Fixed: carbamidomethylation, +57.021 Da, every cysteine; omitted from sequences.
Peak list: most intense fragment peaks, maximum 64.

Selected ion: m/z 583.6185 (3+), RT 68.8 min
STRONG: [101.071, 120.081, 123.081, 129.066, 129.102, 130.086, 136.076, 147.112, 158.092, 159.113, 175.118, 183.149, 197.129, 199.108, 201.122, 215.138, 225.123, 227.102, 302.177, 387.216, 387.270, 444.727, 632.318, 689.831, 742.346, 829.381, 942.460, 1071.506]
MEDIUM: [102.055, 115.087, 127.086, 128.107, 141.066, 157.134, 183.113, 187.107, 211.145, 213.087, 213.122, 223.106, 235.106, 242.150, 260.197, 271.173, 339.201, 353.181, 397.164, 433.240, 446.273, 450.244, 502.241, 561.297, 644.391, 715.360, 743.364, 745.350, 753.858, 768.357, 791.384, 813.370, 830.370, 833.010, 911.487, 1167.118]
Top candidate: ELQDFIDDRDDVLR - near certain
Mods: none | Formula: C74H117N21O28
Ion assignments: y_1 +R at 175.118; y_3 +VL at 387.270; y_6++ +RDD at 387.216; y_7++ +D at 444.727; y_8++ +D at 502.241; y_10++ +FI at 632.318; y_11++ +D at 689.831; y_12++ +Q at 753.858; y_1-NH3 at 158.092; y_2-NH3 at 271.173; y_12-NH3++ at 745.350; b_2-H2O at 225.123; b_3-H2O at 353.181; a_1 at 102.055; a_2 at 215.138; immonium Q at 101.071; immonium F at 120.081

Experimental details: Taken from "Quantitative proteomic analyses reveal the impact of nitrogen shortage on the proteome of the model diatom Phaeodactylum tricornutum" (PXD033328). Taxonomy: Phaeodactylum tricornutum. Experimental condition: strain: Pt1 CCMP2561; material: cells; time: 7 days. Digestion enzyme: trypsin. The instrument was Q Exactive HF, and the fragmentation method was HCD.